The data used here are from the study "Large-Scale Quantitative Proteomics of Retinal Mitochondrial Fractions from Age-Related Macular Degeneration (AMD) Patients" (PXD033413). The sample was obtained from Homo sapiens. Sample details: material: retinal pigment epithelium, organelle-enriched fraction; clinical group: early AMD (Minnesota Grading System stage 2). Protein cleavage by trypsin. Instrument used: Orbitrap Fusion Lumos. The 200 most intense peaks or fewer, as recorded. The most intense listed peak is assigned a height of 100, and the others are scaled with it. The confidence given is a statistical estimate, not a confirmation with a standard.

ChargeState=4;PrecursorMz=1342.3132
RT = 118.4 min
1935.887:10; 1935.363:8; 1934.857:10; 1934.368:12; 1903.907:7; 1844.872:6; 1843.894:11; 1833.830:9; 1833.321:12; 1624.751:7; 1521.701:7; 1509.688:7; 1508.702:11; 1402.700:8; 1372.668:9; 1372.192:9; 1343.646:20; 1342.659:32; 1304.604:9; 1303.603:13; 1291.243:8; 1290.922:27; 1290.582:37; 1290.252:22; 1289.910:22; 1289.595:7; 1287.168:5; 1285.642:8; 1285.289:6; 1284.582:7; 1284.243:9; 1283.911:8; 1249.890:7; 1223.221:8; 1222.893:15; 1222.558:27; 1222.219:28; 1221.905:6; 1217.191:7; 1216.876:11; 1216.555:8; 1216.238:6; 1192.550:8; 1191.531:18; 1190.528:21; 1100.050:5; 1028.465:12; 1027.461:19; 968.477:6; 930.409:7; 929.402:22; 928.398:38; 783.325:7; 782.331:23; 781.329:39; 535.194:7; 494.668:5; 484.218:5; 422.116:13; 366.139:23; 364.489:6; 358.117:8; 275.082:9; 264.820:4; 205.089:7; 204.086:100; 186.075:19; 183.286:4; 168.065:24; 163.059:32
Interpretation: C[Carbamidomethyl]NM[Oxidation]IN[Glycan:HexNAc2Hex8]GTDGDSFHPLITKDEVLYVFPSDFC[Carbamidomethyl]R (fairly high, 90%)
Elemental formula: C224H345N43O102S3 | Mass error: -1.0 ppm | Bonds covered: 11 of 30 | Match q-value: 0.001 | Residues the ladder does not order: C1-N2, N5-D10, S11-H13, P14-E20, P26-R31
Peak assignments: oxonium HexNAc-2H2O 168.065, oxonium HexNAc-H2O 186.075, oxonium HexNAc 204.086, oxonium HexNAc iso1 205.089, b2 275.082, b3-CH4SO 358.117, oxonium HexHexNAc 366.139, b3 422.116, b4 535.194, y6 781.329, y6 iso1 782.331, y7 928.398, y7 iso1 929.402, y7 iso2 930.409, y8 1027.461, y8 iso1 1028.465, y18 2+ 1100.050, y9 1190.528, y9 iso1 1191.531, Y0 3+ 1221.905, y21 2+ 1285.642, Y1 3+ 1289.595, y10 1303.603, y10 iso1 1304.604, y11 1402.700